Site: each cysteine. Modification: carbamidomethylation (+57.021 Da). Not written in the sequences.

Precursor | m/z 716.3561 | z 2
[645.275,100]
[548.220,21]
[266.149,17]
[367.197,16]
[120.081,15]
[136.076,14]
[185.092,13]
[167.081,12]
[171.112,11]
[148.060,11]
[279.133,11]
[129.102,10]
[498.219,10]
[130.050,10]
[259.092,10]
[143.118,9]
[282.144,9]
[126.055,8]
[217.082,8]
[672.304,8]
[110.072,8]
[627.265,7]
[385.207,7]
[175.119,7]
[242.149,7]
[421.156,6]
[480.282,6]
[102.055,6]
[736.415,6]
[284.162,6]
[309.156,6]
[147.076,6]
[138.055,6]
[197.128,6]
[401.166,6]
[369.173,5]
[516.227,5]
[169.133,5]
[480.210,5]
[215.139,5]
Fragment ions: y1 +E at 148.06; y5 at 548.22; y6 +P at 645.28; y1-H2O at 130.05; y2-H2O at 259.09; y6-H2O at 627.27; b4-H2O at 309.16; int PS-H2O at 167.08; int PS at 185.09; int TL-H2O at 197.13; int TL at 215.14; int SE at 217.08; int PSV-H2O at 266.15; int PPS at 282.14; int PSV at 284.16; int PSVT at 385.21; int PSSE at 401.17; int PPSSE at 498.22; Imm-E at 102.06; Imm-F at 120.08
ID: AAPSVTLFPPSSEE [60%]
Neutral mass: 1430.698 Da

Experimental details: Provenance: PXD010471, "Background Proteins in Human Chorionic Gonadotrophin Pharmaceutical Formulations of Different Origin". The origin of the sample is Homo sapiens. Enzyme used for proteolysis: trypsin. Setup: Q Exactive, HCD.